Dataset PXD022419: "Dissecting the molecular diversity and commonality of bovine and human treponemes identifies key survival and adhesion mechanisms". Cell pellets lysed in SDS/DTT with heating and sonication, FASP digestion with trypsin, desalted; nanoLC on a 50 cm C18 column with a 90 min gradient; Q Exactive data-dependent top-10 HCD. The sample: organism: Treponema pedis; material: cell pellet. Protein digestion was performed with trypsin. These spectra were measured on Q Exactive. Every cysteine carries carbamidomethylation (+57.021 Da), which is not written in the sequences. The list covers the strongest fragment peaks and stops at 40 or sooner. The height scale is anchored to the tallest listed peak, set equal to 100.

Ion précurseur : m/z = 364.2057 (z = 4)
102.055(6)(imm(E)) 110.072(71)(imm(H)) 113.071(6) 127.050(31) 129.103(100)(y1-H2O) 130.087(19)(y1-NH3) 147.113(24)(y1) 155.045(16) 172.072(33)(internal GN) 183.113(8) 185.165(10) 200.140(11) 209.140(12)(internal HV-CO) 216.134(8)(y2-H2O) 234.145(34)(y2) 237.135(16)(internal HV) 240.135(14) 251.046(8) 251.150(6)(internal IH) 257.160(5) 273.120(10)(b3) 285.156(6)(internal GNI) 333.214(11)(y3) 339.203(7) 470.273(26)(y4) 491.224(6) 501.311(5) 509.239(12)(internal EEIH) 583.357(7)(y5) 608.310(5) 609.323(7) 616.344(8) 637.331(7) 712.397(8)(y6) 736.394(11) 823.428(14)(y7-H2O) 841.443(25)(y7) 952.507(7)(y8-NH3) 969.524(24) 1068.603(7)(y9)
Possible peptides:
1. TGNIVKEEIHVSK (0.99)
Modifications: none
Calculated monoisotopic mass: 1452.7936 Da
Share of listed intensity explained: 71%
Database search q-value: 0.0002
Protein: Electron transfer flavoprotein subunit alpha (TPE_1253, S5ZZM0)
Position in protein: 180-192
Neutral mass: 1452.794 Da
Residues the ladder does not order: T1-N3, V5-K6